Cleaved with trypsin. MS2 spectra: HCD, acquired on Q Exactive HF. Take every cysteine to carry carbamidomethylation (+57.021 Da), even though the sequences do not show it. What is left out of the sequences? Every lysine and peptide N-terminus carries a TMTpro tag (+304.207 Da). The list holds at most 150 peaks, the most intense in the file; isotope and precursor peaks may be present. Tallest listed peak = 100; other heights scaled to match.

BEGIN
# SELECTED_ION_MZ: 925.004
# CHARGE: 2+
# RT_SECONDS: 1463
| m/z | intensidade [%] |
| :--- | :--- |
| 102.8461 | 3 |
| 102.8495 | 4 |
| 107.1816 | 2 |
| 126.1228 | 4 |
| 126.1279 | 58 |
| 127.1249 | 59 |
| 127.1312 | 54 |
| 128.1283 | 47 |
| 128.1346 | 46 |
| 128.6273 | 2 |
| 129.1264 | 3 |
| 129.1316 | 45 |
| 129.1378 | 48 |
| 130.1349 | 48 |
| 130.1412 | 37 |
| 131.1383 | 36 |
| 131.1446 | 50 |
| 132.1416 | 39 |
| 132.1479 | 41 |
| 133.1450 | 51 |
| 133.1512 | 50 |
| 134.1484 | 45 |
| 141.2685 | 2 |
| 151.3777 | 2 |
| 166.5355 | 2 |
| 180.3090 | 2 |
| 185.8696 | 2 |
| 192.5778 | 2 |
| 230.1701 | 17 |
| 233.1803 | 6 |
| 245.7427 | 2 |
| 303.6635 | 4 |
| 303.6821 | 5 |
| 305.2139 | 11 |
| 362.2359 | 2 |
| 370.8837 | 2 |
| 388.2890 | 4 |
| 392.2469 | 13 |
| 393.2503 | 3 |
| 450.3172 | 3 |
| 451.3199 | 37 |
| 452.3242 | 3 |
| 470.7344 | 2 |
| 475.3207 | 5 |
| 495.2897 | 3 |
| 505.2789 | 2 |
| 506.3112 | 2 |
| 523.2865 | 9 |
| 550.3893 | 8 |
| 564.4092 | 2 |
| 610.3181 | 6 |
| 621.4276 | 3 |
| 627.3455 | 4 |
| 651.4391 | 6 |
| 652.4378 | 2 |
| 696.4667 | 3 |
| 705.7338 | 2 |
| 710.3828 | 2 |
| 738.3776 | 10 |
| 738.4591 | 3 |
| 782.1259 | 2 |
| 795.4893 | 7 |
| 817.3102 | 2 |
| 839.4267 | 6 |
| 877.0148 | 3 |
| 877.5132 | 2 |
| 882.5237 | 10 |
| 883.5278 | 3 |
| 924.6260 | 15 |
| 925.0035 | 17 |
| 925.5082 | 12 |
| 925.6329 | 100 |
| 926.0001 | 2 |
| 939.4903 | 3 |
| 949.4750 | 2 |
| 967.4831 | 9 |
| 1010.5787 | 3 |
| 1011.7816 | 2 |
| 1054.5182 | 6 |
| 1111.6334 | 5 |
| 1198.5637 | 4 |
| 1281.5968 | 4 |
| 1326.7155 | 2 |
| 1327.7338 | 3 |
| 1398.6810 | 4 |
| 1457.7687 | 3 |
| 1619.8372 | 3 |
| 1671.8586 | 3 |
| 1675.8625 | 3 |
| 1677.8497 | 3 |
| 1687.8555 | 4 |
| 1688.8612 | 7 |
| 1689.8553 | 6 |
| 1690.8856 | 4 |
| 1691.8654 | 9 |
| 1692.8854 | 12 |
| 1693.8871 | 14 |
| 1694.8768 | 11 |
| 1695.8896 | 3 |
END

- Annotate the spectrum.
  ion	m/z
y1	451.3199
y2	550.3893
y3	651.4391
y4	738.4591
y5	795.4893
y6	882.5237
y7	1010.5787
y8	1111.6334
y10	1326.7155
y11	1457.7687
b1	392.2469
b2	523.2865
b3	610.3181
b4	738.3776
b5	839.4267
b6	967.4831
b7	1054.5182
b9	1198.5637
b11	1398.6810
b2-H2O	505.2789
b6-H2O	949.4750
b10-H2O	1281.5968
a2	495.2897
a4	710.3828
a6	939.4903
parent 2+	925.0035
cleaved tag	305.2139
tag reporter	126.1228
tag reporter	126.1279
tag reporter	127.1249
tag reporter	127.1312
tag reporter	128.1283
tag reporter	128.1346
tag reporter	129.1264
tag reporter	129.1316
tag reporter	129.1378
tag reporter	130.1349
tag reporter	130.1412
tag reporter	131.1383
tag reporter	131.1446
tag reporter	132.1416
tag reporter	132.1479
tag reporter	133.1450
tag reporter	133.1512
tag reporter	134.1484
b1 13C	393.2503
y1 13C	452.3242
y3 13C	652.4378
y6 13C	883.5278
parent 2+ 13C	925.5082

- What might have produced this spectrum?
  SMSQTQSGSTVK
Match confidence: near certain

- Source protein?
  Protease 1 (P15636, Achromobacter lyticus), residues 300 to 311.

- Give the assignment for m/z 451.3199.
  m/z: 451.3199 | Ion: y1 | Description: the last residue (K), charge 1+

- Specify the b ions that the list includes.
  b1, b2, b3, b4, b5, b6, b7, b9 and b11.